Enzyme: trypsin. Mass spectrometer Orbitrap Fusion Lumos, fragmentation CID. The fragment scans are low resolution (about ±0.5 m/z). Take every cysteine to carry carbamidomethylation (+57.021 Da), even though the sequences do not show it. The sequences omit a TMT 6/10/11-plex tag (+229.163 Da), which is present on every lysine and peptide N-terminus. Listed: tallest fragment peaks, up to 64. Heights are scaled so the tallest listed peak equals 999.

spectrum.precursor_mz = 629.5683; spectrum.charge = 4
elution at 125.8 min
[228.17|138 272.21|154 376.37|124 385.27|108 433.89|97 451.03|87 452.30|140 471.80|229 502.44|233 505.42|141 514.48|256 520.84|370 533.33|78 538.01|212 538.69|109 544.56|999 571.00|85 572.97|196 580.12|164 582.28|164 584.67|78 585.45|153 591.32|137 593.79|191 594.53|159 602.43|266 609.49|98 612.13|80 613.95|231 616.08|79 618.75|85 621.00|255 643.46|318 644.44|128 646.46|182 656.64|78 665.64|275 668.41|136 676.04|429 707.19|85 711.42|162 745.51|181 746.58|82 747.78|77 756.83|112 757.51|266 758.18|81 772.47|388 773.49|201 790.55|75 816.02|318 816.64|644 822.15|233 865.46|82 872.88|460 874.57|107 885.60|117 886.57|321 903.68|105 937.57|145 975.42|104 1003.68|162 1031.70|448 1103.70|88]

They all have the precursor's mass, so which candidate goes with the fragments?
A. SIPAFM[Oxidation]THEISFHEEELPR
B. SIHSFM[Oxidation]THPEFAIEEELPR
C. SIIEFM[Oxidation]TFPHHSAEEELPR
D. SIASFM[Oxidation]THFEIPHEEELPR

The answer is B, SIHSFM[Oxidation]THPEFAIEEELPR. Matched b and y ions: 12 for A, 20 for B, 10 for C and 10 for D.

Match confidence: 0.99
Identified fragments:
544.56,b12³⁺
872.88,b13²⁺
1031.70,b7-H2O
772.47,y6
520.84,b11³⁺
643.46,y5
816.02,b12²⁺
665.64,y11²⁺
514.48,y4
773.49,y6+i
593.79,b8²⁺
582.28,b13³⁺
272.21,y2
644.44,y5+i
885.60,y7
385.27,y3
975.42,y16²⁺
1103.70,y9
707.19,b10²⁺
656.64,y11-H2O²⁺